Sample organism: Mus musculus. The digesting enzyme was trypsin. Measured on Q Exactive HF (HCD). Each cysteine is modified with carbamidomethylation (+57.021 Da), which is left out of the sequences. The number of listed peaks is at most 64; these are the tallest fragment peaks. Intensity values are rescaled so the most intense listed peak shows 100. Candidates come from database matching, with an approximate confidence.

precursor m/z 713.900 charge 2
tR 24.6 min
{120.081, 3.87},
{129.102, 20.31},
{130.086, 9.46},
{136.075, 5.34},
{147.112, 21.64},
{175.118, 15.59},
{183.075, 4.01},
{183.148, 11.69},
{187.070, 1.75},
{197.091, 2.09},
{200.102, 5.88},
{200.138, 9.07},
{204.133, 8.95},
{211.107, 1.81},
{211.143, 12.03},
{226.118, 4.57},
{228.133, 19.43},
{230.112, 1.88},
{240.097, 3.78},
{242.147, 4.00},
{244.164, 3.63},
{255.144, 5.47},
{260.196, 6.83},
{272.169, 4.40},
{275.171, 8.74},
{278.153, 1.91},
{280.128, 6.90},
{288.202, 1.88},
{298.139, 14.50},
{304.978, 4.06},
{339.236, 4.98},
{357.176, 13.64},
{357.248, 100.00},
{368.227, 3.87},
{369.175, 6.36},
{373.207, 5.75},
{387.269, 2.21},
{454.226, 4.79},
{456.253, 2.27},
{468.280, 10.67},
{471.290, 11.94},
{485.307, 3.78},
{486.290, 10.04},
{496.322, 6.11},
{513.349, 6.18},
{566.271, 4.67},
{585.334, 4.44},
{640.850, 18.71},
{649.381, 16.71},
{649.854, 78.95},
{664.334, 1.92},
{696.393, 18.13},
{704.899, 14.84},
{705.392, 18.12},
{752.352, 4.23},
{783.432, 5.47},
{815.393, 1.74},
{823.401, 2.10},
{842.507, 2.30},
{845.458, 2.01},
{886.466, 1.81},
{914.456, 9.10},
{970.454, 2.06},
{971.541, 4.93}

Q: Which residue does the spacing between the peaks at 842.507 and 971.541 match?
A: gap=129.034; residue=glutamate (E); residue mass=129.043

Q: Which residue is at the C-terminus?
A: Residue: lysine (K).

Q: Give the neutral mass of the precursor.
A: 1425.785 Da, found by subtracting 1.00728 from the m/z and multiplying the difference by 2.

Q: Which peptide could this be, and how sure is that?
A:
1. EGIREETVPLRK, probability 98%

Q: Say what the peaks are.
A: 147.11 is y1, 129.10 is y1-18, 640.85 is b11^2+, 705.39 is p-17^2+, 649.38 is y11^2+, 704.90 is p-18^2+, 130.09 is y1-17, 914.46 is b8, 513.35 is y4, 496.32 is y4-17, 971.54 is y8, 842.51 is y7, 456.25 is b4, 886.47 is a8, 187.07 is b2, 815.39 is b7